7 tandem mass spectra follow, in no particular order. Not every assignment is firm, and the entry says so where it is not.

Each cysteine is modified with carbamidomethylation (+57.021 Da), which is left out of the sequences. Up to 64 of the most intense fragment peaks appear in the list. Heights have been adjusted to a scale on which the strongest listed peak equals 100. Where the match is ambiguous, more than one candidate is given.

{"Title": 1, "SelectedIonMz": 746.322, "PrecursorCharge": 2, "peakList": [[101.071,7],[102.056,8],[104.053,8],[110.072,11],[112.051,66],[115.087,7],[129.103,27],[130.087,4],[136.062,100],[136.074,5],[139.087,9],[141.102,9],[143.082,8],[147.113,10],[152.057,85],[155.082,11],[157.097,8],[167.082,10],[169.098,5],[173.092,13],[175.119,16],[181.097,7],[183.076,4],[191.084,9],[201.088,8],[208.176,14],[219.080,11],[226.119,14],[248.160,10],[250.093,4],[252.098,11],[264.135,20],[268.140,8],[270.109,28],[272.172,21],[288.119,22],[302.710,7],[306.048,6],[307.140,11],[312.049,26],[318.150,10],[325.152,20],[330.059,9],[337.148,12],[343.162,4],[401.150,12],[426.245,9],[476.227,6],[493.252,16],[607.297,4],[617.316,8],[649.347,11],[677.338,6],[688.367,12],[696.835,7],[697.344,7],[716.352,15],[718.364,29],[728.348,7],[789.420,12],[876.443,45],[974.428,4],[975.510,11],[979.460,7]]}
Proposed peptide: EASMVSTAS[+79.9663]SNVTK [about even, 55%] or EASMVSTASS[+79.9663]NVTK [about even, 40%]
The fragments leave the site open.
Ion assignments (first sequence):
  102.056 a1
  104.053 imm M
  129.103 y1-H2O
  130.087 y1-NH3
  147.113 y1
  173.092 a2
  183.076 b2-H2O
  201.088 b2
  248.160 y2
  270.109 b3-H2O
  288.119 b3
  318.150 int(SMV)
  401.150 b4-H2O
  617.316 y6-H3PO4
  688.367 y7-H3PO4
  697.344 precursor-H3PO4++
  789.420 y8-H3PO4
  876.443 y9-H3PO4
  974.428 y9
  975.510 y10-H3PO4

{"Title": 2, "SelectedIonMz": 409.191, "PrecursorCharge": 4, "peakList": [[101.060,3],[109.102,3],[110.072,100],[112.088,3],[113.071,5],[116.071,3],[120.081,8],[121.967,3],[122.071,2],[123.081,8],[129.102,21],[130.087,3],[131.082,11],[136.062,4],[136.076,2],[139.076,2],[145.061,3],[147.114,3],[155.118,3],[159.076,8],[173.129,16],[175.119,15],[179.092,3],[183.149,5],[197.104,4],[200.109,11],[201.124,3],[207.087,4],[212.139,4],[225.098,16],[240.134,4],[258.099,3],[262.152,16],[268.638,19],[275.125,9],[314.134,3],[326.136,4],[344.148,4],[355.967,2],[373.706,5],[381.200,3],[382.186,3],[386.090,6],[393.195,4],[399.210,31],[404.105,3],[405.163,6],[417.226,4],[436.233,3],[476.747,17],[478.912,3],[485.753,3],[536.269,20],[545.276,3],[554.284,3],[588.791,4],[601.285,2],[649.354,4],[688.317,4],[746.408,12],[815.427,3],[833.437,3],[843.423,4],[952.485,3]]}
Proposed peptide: no peptide assigned

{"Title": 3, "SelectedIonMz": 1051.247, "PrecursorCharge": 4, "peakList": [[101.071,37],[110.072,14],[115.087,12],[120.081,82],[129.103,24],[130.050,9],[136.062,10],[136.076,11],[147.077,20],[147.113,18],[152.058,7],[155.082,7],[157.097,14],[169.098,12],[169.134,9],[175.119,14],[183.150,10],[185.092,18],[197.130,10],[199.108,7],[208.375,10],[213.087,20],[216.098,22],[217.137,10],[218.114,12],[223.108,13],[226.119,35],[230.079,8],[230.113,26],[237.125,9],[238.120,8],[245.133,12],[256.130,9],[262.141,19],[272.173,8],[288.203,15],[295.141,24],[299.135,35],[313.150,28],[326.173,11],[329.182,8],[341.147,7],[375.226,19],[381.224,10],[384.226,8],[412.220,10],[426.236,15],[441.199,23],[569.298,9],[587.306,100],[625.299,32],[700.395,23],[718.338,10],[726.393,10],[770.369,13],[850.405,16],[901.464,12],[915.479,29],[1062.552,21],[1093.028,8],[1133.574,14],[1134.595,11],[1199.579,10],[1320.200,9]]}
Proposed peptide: unidentified

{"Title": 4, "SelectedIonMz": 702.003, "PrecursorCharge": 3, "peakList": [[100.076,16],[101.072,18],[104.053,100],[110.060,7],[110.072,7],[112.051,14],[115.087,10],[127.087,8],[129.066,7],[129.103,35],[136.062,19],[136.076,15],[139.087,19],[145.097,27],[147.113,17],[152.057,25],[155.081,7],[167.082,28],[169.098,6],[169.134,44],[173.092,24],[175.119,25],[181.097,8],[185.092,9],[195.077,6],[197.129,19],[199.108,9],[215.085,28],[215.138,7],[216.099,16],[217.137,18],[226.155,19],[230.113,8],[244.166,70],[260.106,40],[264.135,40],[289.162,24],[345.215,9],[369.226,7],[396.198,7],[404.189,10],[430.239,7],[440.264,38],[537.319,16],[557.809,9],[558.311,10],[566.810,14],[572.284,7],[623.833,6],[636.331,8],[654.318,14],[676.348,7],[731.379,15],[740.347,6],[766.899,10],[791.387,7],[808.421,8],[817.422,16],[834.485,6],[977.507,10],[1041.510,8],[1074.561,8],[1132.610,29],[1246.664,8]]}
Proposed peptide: GAMLTASQNPGERPPT[+79.9663]ATPK [more likely than not, 70%] or GAMLTASQNPGERPPTAT[+79.9663]PK [less likely, 30%]
The fragments leave the site open.
Ion assignments (first sequence):
  101.072 a2
  104.053 imm M
  129.066 b2
  129.103 y1-H2O
  147.113 y1
  226.155 y2-H2O
  244.166 y2
  260.106 b3
  345.215 y3
  566.810 y11-H3PO4++
  623.833 y12-H3PO4++
  731.379 y14-H3PO4++
  766.899 y15-H3PO4++
  817.422 y16-H3PO4++
  1132.610 y11-H3PO4
  1246.664 y12-H3PO4

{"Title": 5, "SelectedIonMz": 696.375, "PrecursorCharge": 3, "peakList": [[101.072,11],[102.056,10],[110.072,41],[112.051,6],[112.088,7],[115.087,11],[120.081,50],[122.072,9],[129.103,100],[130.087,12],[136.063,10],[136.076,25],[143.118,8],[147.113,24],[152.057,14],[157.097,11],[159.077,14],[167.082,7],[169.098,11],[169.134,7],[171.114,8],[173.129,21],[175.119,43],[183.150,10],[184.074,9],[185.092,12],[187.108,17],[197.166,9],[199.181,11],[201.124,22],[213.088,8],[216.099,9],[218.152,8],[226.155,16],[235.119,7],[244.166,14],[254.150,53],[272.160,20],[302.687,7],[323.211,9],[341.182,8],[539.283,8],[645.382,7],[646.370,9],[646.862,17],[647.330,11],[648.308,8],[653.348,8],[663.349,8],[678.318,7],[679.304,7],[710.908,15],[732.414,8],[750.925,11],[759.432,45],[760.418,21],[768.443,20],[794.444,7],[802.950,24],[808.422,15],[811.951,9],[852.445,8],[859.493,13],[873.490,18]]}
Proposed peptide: none found

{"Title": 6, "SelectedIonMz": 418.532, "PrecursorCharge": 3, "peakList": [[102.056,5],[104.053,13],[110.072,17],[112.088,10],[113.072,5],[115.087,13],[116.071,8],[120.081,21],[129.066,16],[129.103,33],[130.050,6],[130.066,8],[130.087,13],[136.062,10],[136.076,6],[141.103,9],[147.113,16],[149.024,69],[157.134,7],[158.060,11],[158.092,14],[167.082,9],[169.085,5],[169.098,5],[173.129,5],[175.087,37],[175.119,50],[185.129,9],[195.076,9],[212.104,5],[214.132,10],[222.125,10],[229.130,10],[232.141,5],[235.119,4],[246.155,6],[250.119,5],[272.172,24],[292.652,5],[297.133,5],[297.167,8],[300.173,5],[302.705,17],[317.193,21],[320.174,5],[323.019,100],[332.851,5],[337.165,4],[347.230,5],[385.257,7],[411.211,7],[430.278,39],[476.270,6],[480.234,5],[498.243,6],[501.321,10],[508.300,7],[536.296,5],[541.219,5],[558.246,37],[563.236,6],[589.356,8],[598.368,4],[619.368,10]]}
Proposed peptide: MSRS[+79.9663]NPALAAR [about even, 60%] or MS[+79.9663]RSNPALAAR [less likely, 35%]
The fragments leave the site open.
Ion assignments (first sequence):
  104.053 imm M
  112.088 imm R-NH3
  158.092 y1-NH3
  175.119 y1
  229.130 y2-NH3
  246.155 y2
  317.193 y3
  430.278 y4
  558.246 b5-H3PO4
  598.368 y6

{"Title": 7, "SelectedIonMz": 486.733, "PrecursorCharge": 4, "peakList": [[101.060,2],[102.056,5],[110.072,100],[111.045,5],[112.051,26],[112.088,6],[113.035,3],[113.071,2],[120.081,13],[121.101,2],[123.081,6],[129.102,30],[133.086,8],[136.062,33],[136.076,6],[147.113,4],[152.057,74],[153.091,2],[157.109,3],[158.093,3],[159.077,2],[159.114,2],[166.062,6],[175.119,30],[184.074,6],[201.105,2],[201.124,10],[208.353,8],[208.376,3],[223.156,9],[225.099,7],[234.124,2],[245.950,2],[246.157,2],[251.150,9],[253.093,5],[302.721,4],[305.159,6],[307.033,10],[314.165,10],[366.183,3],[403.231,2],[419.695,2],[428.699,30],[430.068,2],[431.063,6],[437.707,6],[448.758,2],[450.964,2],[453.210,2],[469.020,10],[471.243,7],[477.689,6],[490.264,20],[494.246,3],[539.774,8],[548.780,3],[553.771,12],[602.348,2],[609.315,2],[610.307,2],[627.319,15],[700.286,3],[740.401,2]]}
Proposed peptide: RRTEES[+79.9663]DIHIHSIDR [more likely than not, 75%] or RRT[+79.9663]EESDIHIHSIDR [less likely, 20%]
The fragments leave the site open.
Ion assignments (first sequence):
  102.056 imm E
  110.072 imm H
  112.088 imm R-NH3
  157.109 b2++
  158.093 y1-NH3
  175.119 y1
  305.159 y5-H2O++
  314.165 y5++
  366.183 int(DIH)
  403.231 y3
  428.699 b7-H3PO4++
  453.210 int(HSID)
  477.689 b7++
  490.264 y4
  553.771 b9-H3PO4++
  609.315 y5-H2O
  627.319 y5
  740.401 y6

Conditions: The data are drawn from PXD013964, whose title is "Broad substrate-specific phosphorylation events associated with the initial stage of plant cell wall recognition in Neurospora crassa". Sample organism: Neurospora crassa. The experiment used Q Exactive as its mass spectrometer.